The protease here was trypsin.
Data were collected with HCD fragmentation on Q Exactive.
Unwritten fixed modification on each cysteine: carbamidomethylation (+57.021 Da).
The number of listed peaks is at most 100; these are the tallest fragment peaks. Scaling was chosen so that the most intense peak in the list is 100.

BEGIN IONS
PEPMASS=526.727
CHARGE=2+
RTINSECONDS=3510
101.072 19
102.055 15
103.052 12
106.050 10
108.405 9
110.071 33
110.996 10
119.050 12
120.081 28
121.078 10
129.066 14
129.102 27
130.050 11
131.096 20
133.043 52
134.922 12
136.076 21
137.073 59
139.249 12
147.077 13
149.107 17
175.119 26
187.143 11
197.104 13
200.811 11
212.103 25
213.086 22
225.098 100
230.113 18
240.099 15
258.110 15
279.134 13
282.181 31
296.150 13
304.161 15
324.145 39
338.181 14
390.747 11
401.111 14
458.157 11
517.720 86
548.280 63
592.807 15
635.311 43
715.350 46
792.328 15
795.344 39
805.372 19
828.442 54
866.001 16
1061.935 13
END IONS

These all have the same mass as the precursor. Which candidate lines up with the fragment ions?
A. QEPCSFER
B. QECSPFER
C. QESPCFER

Best fit: B

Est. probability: 99%
Interpreted peaks: 101.072 -> a1, 102.055 -> imm(E), 120.081 -> imm(F), 133.043 -> imm(C(cam)), 175.119 -> y1, 230.113 -> a2, 240.099 -> b2-18, 258.110 -> b2, 304.161 -> y2, 401.111 -> b3-17, 517.720 -> precursor-18(2+), 548.280 -> y4, 635.311 -> y5, 795.344 -> y6